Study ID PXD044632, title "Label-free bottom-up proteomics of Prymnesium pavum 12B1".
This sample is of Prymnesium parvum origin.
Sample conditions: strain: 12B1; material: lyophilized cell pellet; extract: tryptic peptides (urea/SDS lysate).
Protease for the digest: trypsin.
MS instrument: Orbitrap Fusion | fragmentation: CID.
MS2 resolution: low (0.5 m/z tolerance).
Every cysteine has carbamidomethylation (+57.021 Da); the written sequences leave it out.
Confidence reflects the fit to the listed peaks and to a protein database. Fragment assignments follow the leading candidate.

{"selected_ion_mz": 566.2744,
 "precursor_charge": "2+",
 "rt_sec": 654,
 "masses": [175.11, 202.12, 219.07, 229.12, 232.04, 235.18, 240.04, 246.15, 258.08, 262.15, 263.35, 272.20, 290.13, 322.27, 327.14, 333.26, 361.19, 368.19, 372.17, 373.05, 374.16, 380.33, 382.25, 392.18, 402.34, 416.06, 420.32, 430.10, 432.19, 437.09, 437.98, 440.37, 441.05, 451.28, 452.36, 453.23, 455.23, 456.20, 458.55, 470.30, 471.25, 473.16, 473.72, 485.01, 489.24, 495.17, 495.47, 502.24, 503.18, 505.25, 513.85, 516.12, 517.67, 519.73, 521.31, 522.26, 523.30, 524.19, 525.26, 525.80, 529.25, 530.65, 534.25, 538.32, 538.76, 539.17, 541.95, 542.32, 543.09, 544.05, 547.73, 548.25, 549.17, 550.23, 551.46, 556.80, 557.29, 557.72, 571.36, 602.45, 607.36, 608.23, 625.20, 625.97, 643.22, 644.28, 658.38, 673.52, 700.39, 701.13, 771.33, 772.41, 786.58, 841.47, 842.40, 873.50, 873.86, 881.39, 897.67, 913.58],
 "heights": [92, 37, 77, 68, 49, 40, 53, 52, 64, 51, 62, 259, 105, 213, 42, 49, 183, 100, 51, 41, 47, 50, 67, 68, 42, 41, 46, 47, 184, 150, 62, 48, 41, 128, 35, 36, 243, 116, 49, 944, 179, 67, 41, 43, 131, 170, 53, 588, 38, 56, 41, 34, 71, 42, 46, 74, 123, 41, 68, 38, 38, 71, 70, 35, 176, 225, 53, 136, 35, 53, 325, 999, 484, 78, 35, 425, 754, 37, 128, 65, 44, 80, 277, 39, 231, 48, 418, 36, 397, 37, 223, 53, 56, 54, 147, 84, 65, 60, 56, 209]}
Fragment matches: 175.11 = y1, 272.20 = y2, 470.30 = y4, 571.36 = y5, 658.38 = y6, 873.50 = y8, 258.08 = b2, 473.16 = b4, 240.04 = b2-H2O, 327.14 = b3-H2O, 455.23 = b4-H2O, 542.32 = b5-H2O, 643.22 = b6-H2O, 841.47 = b8-H2O, 842.40 = b8-NH3, 556.80 = prec-H2O 2+, 471.25 = y4 13C
Ranking:
  EQSQSTPTPR as its M+1 isotope [probable, 90%]
  AM[+15.9949]AAAGPEAQAK [unlikely, 5%]
More than one sequence is compatible with the scan.
Calculated monoisotopic mass: 1129.5364 Da
Intensity explained: 28%
Backbone bonds with an ion: 6 of 9
Measured neutral mass: 1130.534 Da (M+1 peak)
Order not fixed by the main ion series: E1-Q2, S3-Q4, P7-T8